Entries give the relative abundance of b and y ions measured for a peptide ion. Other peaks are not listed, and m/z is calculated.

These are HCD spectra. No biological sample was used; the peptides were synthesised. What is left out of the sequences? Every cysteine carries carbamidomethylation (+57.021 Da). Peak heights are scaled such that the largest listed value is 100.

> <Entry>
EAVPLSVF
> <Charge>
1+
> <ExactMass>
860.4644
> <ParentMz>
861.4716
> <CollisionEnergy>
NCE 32
M/Z abundance ion
166.086 8.0 y_1
201.087 30.0 b_2
265.155 8.0 y_2
300.155 14.0 b_3
352.187 7.0 y_3
510.292 8.0 b_5
562.324 100.0 y_5
597.324 15.0 b_6
661.392 7.0 y_6

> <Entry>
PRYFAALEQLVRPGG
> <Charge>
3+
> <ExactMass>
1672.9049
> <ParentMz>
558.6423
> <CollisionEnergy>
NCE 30
M/Z abundance ion
230.114 30.0 y_3
254.161 3.0 b_2
299.687 4.0 y_6++
318.169 6.0 b_5++
353.687 12.0 b_6++
363.716 2.0 y_7++
386.215 40.0 y_4
410.229 9.0 b_7++
417.224 1.0 b_3
474.751 14.0 b_8++
485.283 91.0 y_5
538.780 10.0 b_9++
564.293 4.0 b_4
595.322 2.0 b_10++
598.367 63.0 y_6
635.330 21.0 b_5
706.367 100.0 b_6
722.907 21.0 b_12++
726.426 61.0 y_7
819.451 49.0 b_7
855.468 28.0 y_8
948.494 25.0 b_8
968.552 3.0 y_9
1076.552 13.0 b_9
1189.636 1.0 b_10

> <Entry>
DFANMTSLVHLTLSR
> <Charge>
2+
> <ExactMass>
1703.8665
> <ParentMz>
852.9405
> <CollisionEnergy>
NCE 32
M/Z abundance ion
175.119 11.0 y_1
262.151 7.0 y_2
263.103 59.0 b_2
334.140 29.0 b_3
375.235 10.0 y_3
448.183 18.0 b_4
476.283 31.0 y_4
513.309 8.0 y_9++
579.223 11.0 b_5
589.367 30.0 y_5
629.353 10.0 y_11++
686.374 12.0 y_12++
721.893 11.0 y_13++
726.426 85.0 y_6
825.494 49.0 y_7
938.578 31.0 y_8
979.455 8.0 b_9
1025.610 64.0 y_9
1126.658 100.0 y_10
1229.598 7.0 b_11
1257.698 43.0 y_11
1371.741 29.0 y_12
1442.778 11.0 y_13

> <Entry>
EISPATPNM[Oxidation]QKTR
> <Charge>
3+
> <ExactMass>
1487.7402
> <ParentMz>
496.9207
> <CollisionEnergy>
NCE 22
M/Z abundance ion
243.134 15.0 b_2
330.166 5.0 b_3
445.729 51.3 y_7++
496.253 35.0 y_8++
531.772 17.5 y_9++
580.298 95.0 y_10++
623.814 100.0 y_11++
890.451 2.5 y_7

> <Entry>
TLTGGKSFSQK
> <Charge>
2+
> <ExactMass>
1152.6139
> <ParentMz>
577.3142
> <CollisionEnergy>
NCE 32
M/Z abundance ion
147.113 21.0 y_1
215.139 54.0 b_2
275.171 3.0 y_2
316.187 7.0 b_3
362.203 7.0 y_3
391.214 2.0 y_7++
419.725 9.0 y_8++
470.248 92.0 y_9++
509.272 6.0 y_4
526.790 17.0 y_10++
558.325 2.0 b_6
596.304 17.0 y_5
645.357 3.0 b_7
724.399 4.0 y_6
781.420 10.0 y_7
792.425 2.0 b_8
838.442 37.0 y_8
879.457 4.0 b_9
939.489 100.0 y_9